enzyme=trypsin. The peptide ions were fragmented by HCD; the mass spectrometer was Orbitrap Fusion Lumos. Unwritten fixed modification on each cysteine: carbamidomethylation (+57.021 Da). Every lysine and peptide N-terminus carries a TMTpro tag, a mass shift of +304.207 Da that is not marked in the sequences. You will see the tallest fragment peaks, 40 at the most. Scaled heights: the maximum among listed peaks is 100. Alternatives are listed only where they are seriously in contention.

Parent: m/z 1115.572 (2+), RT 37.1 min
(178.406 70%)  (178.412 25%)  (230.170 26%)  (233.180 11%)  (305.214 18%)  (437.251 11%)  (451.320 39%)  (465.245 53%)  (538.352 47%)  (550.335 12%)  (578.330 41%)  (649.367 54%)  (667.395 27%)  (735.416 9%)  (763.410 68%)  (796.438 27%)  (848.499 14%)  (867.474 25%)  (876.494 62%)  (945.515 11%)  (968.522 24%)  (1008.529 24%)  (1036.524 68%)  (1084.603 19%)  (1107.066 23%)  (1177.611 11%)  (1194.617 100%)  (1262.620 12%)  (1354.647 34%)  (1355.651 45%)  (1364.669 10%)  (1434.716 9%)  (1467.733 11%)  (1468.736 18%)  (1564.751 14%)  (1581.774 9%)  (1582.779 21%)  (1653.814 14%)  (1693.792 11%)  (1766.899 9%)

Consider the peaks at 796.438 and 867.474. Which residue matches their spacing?
Here the gap is 71.036, a match for alanine (A) with its residue mass of 71.037.

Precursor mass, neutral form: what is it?
First m/z − 1.00728, then × 2: 2229.129 Da.

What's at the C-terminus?
Lysine (K)

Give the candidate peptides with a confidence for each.
CLANLCPETAEESK, near certain, 99%

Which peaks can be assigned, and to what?
y1 at 451.320, y2 at 538.352, y3 at 667.395, y4 at 796.438, y5 at 867.474, y6 at 968.522, y8 at 1194.617, y9 at 1354.647, y10 at 1467.733, y11 at 1581.774, b1 at 465.245, b2 at 578.330, b3 at 649.367, b4 at 763.410, b5 at 876.494, b6 at 1036.524, b8 at 1262.620, b10 at 1434.716, y11-NH3 at 1564.751, a1 at 437.251, a2 at 550.335, a4 at 735.416, a5 at 848.499, a6 at 1008.529, parent-NH3^2 at 1107.066, whole tag at 305.214, y9 isotope at 1355.651, y10 isotope at 1468.736

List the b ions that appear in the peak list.
b1, b2, b3, b4, b5, b6, b8 and b10.